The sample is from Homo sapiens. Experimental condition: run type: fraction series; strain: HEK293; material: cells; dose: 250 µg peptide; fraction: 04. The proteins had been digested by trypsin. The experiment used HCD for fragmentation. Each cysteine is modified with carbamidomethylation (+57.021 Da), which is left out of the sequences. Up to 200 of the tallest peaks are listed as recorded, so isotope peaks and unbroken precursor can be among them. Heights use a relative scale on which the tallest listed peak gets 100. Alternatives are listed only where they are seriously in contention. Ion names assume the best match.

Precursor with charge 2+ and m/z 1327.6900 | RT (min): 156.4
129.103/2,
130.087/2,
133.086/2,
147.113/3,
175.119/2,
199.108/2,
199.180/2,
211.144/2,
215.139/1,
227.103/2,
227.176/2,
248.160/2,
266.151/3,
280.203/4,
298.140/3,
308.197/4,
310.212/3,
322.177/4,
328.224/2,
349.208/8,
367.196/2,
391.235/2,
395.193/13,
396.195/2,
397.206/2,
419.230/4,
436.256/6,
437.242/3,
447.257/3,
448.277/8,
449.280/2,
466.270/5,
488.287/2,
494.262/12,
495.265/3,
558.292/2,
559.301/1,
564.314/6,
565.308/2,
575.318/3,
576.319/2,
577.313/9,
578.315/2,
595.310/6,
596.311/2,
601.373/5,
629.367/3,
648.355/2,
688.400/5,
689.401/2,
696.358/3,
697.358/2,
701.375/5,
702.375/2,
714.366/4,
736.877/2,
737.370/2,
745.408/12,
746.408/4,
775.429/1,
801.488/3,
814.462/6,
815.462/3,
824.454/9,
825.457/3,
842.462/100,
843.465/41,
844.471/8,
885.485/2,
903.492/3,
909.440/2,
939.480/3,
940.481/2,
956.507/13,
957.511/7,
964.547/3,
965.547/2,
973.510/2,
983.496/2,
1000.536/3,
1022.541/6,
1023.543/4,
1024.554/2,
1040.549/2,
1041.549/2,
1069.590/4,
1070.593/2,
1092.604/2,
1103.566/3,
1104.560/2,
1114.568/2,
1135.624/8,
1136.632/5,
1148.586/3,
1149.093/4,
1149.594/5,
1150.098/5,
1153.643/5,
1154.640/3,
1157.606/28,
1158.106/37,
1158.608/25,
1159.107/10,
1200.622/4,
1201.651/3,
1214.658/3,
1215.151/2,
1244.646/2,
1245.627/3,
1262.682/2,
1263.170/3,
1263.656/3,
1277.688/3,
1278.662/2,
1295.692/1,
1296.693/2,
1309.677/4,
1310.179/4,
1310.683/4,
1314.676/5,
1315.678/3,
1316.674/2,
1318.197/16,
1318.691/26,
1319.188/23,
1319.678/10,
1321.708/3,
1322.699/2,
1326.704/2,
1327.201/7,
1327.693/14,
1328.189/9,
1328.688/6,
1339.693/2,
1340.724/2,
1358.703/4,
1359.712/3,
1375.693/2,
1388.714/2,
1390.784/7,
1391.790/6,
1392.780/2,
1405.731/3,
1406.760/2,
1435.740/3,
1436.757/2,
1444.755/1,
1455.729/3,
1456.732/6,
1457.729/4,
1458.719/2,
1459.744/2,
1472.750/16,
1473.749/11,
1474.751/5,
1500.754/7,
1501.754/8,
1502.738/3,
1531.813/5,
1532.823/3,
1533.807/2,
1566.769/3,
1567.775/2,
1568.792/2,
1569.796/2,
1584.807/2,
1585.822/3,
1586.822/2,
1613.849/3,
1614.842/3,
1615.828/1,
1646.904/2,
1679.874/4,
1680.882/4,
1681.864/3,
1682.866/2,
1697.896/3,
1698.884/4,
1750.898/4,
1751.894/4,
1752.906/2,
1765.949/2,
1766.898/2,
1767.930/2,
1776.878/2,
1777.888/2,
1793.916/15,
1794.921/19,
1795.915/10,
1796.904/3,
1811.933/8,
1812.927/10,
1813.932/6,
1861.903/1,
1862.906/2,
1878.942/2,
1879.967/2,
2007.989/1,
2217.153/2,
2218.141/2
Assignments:
  129.103 y1-H2O
  130.087 y1-NH3
  147.113 y1
  199.108 a2
  211.144 int(PL)
  227.103 b2
  248.160 y2
  266.151 int(PPA)
  298.140 int(PAE)
  308.197 int(PLP)
  322.177 b3-H2O
  349.208 y3
  395.193 int(PPAE)
  396.195 int(PPAE) M+1
  397.206 int(PAEV)
  419.230 b4-H2O
  436.256 int(PPIQ)
  437.242 b4
  448.277 y4
  449.280 y4 M+1
  494.262 int(PPAEV)
  495.265 int(PPAEV) M+1
  564.314 int(PPIQQ)
  577.313 y5
  578.315 y5 M+1
  595.310 int(PPAEVT)
  596.311 int(PPAEVT) M+1
  629.367 b6-H2O
  648.355 y6
  701.375 int(PPIQQH)
  702.375 int(PPIQQH) M+1
  745.408 y7
  746.408 y7 M+1
  775.429 b7
  824.454 y8-H2O
  825.457 y8-H2O M+1
  842.462 y8
  843.465 y8 M+1
  844.471 y8 M+2
  885.485 b8-H2O
  903.492 b8
  939.480 y9-NH3
  940.481 y9-NH3 M+1
  956.507 y9
  957.511 y9 M+1
  1022.541 b9-H2O
  1023.543 b9-H2O M+1
  1024.554 b9-H2O M+2
  1040.549 b9
  1041.549 b9 M+1
  1069.590 y10
  1070.593 y10 M+1
  1103.566 b19 2+
  1135.624 b10-H2O
  1136.632 b10-H2O M+1
  1148.586 y20-H2O 2+
  1149.093 y20-H2O 2+ M+1
  1149.594 y20-H2O 2+ M+2
  1150.098 y20-H2O 2+ M+3
  1153.643 b10
  1154.640 b10 M+1
  1157.606 y20 2+
  1158.106 y20 2+ M+1
  1158.608 y20 2+ M+2
  1159.107 y20 2+ M+3
  1200.622 y11
  1245.627 b22-NH3 2+
  1262.682 y22 2+
  1314.676 y12
  1315.678 y12 M+1
  1316.674 y12 M+2
  1318.197 precursor-H2O 2+
  1318.691 precursor-H2O 2+ M+1
  1319.188 precursor-H2O 2+ M+2
  1319.678 precursor-H2O 2+ M+3
  1321.708 b11-H2O
  1327.201 precursor 2+
  1327.693 precursor 2+ M+1
  1328.189 precursor 2+ M+2
  1328.688 precursor 2+ M+3
  1435.740 b12-H2O
  1500.754 y13
  1501.754 y13 M+1
  1566.769 b13-H2O
  1567.775 b13-H2O M+1
  1584.807 b13
  1585.822 b13 M+1
  1586.822 b13 M+2
  1613.849 y14
  1614.842 y14 M+1
  1679.874 b14-H2O
  1680.882 b14-H2O M+1
  1697.896 b14
  1750.898 y15
  1751.894 y15 M+1
  1752.906 y15 M+2
  1793.916 b15-H2O
  1794.921 b15-NH3
  1795.915 b15-NH3 M+1
  1796.904 b15-NH3 M+2
  1811.933 b15
  1812.927 b15 M+1
  1813.932 b15 M+2
  1861.903 y16-NH3
  1862.906 y16-NH3 M+1
  1878.942 y16
  2217.153 y19
  2218.141 y19 M+1
Candidates, best first:
- EPLPPIQQHIWNMLNPPAEVTTK with an M+1 precursor [90%]
Modified residues: none
Molecular formula: C121H189N31O34S
Share of listed intensity explained: 74%
Cleavages seen: 20 of 22
Stretches of unproven order: P5-Q7